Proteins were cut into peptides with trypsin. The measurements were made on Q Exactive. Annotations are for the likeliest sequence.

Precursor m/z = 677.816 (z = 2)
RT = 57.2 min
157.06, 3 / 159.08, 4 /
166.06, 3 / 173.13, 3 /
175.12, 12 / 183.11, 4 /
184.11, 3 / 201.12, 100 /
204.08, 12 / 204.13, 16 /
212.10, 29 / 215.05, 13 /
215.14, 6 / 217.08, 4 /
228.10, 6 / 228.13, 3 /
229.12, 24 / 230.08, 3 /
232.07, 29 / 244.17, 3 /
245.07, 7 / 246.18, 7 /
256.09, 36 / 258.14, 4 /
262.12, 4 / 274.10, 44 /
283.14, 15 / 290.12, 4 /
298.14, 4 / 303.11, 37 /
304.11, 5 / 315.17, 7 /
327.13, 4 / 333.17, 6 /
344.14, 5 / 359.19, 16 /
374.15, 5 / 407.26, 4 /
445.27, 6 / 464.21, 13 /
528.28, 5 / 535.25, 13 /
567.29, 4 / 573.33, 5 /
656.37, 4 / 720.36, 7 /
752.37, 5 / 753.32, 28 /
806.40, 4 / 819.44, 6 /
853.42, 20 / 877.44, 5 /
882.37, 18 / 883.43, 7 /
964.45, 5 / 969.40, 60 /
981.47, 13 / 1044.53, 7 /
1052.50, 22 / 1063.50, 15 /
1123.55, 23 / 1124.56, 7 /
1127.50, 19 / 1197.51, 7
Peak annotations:
204.08,a2
232.07,b2
303.11,b3
374.15,b4
407.26,y3
567.29,y4
752.37,y6
853.42,y7
964.45,y8-NH3
981.47,y8
1052.50,y9
1123.55,y10
Candidate: AC[+57.0215]AAQTNAC[+57.0215]FLK
Probability: 0.99
Modified residues: carbamidomethylation on C2 and carbamidomethylation on C9; Calculated mass: 1353.6169 Da; Intensity explained: 22%; Precursor neutral mass: 1353.617 Da; Order not shown by the fragments: A1-C2, N7-A8, F10-K12